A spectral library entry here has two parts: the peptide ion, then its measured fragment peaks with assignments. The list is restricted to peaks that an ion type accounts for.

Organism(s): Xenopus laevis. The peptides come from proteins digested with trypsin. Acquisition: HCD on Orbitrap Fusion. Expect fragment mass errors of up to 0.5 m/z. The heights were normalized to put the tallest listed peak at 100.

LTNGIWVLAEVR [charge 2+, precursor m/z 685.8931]
<pre>
159.04 [22.0] <imm. W>
175.13 [14.8] <y1>
187.05 [17.3] <a2>
215.21 [22.4] <b2>
257.06 [12.7] <y2-NH3>
274.10 [15.4] <y2>
358.16 [10.7] <a4>
369.15 [10.1] <b4-NH3>
386.23 [30.3] <b4>
471.19 [12.1] <a5>
474.32 [8.9] <y4>
587.25 [39.8] <y5>
588.23 [8.9] <y5 13C>
667.39 [7.9] <b6-H2O>
872.45 [100.0] <y7>
873.49 [60.5] <y7 13C>
985.54 [10.6] <y8>
1024.63 [5.5] <y9-H2O>
1042.61 [13.8] <y9>
1156.61 [25.7] <y10>
</pre>
ID confidence: near certain

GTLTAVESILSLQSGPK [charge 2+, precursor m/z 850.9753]
<pre>
129.14 [47.6] <y1-H2O>
244.14 [31.7] <y2 or a3>
254.15 [22.9] <b3-H2O>
301.15 [22.7] <y3>
373.20 [28.7] <b4>
388.27 [32.8] <y4>
426.23 [34.7] <b5-H2O>
516.22 [20.5] <y5>
525.25 [29.9] <b6-H2O>
629.35 [31.2] <y6>
672.33 [22.9] <b7>
716.41 [68.6] <y7>
717.35 [31.9] <y7 13C>
829.47 [82.9] <y8>
830.38 [40.2] <y8 13C>
942.53 [25.8] <y9>
943.42 [18.6] <y9 13C>
1029.57 [49.6] <y10>
1030.58 [36.1] <y10 13C>
1158.56 [100.0] <y11>
1159.53 [69.4] <y11 13C>
1257.65 [42.9] <y12>
1258.72 [33.7] <y12 13C>
1328.70 [26.1] <y13>
</pre>
ID confidence: near certain

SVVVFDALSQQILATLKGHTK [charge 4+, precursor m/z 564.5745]
<pre>
159.04 [100.0] <a2>
187.07 [53.8] <b2>
248.14 [15.0] <y2>
286.08 [25.4] <b3>
385.19 [14.9] <y3 or b4>
392.84 [10.7] <y7 2+>
428.46 [11.3] <y8 2+>
442.31 [18.3] <y4>
475.94 [16.3] <y13 3+ or y9-H2O 2+>
541.79 [20.5] <y10 2+>
605.43 [15.5] <y11 2+>
669.47 [16.3] <y12 2+>
713.00 [27.7] <y13 2+>
769.38 [19.7] <y14 2+>
784.42 [16.4] <y7>
804.95 [8.8] <y15 2+>
831.33 [7.9] <b8>
837.45 [7.5] <y8-H2O>
855.49 [39.0] <y8>
856.55 [14.9] <y8 13C>
862.68 [15.6] <y16 2+>
950.60 [6.3] <y9-H2O>
968.55 [27.1] <y9>
969.45 [21.0] <y9 13C>
1064.58 [4.2] <y10-NH3>
1081.57 [14.1] <y10>
1082.77 [7.5] <y10 13C>
1209.68 [6.2] <y11>
</pre>
ID confidence: near certain

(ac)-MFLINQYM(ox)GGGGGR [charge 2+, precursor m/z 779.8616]
<pre>
120.22 [34.6] <imm. F>
136.04 [20.2] <imm. Y>
175.08 [17.0] <y1>
321.16 [100.0] <b2>
403.05 [14.0] <y5>
434.17 [42.5] <b3>
460.17 [15.8] <y6>
770.10 [27.3] <y8>
898.14 [14.4] <y9>
1012.33 [42.0] <y10>
1125.46 [23.5] <y11>
</pre>
ID confidence: near certain